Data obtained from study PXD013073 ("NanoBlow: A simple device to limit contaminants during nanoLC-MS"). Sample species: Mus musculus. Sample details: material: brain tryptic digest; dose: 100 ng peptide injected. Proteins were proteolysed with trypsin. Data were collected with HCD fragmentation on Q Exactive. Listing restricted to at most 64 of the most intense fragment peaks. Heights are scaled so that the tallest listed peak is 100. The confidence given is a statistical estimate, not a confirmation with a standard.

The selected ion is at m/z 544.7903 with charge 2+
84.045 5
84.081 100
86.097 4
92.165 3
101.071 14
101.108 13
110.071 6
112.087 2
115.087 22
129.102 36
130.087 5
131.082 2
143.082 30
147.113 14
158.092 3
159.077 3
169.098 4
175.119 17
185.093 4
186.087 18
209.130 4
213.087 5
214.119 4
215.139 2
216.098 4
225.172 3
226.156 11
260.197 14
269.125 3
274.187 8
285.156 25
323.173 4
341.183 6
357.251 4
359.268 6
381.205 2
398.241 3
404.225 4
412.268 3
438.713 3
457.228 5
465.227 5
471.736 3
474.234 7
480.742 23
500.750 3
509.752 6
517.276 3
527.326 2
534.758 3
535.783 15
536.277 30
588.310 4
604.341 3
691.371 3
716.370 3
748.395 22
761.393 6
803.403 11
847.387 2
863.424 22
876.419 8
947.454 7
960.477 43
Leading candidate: KPDGSTVTQR [high]
Modified residues: none; Formula: C44H77N15O17; Protein: Pyridoxal kinase (Pdxk, Q8K183); Taxon: Mus musculus; Measured neutral mass: 1087.566 Da; Residues the ladder does not order: T6-V7, T8-Q9
Peak annotations: 84.045 [Imm-Q-NH3], 84.081 [Imm-K-NH3], 101.071 [Imm-Q], 101.108 [a1], 112.087 [Imm-R-NH3], 158.092 [y1-NH3], 175.119 [y1], 209.130 [b2-NH3], 226.156 [b2], 323.173 [b3-H2O], 341.183 [b3], 404.225 [y3], 471.736 [y9-H2O++], 480.742 [y9++], 535.783 [prec-H2O++], 536.277 [prec-NH3++], 604.341 [y5], 691.371 [y6], 748.395 [y7], 863.424 [y8], 960.477 [y9]